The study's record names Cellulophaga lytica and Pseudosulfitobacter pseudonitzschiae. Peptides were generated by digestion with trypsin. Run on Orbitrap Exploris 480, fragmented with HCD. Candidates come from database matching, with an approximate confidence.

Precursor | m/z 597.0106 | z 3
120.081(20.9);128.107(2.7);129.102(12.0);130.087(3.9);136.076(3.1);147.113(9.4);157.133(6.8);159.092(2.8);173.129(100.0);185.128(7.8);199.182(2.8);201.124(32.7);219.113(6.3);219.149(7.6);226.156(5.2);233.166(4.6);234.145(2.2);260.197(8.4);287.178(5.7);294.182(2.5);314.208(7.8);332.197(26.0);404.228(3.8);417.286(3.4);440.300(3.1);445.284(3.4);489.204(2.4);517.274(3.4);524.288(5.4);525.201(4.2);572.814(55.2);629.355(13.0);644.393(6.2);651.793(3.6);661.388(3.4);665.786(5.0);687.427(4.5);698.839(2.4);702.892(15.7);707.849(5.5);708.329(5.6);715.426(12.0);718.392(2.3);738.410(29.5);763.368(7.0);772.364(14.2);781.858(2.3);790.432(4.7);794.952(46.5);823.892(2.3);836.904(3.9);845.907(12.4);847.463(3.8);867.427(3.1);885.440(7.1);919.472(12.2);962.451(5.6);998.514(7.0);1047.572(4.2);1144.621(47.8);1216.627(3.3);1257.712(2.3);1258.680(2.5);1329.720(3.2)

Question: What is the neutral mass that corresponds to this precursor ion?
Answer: In daltons, 1788.010, from (m/z − 1.00728) × 3.

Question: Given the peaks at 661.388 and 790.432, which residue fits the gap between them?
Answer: That is a gap of 129.044, so it matches glutamate (E) (residue mass 129.043).

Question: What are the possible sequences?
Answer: SILAFLPKEESNSILK
Confidence in the match: near certain, 99%

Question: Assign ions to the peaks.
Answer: 120.081 -> immonium F; 129.102 -> y1-H2O; 130.087 -> y1-NH3; 147.113 -> y1; 157.133 -> LA-CO internal; 173.129 -> a2; 185.128 -> LA internal; 201.124 -> b2; 219.113 -> AF internal; 226.156 -> PK internal; 260.197 -> y2; 314.208 -> b3; 332.197 -> LAF internal; 445.284 -> ILAF internal; 524.288 -> y9^2; 572.814 -> y10^2; 629.355 -> y11^2; 661.388 -> y6; 702.892 -> y12^2; 738.410 -> y13^2; 790.432 -> y7; 794.952 -> y14^2; 919.472 -> y8; 1047.572 -> y9; 1144.621 -> y10; 1257.712 -> y11
Probably mixed in: RGIIFGALDENSIAWK (3+, m/z 597.33): 404.228 -> y3; 440.300 -> b4; 644.393 -> b6; 715.426 -> b7; 718.392 -> y6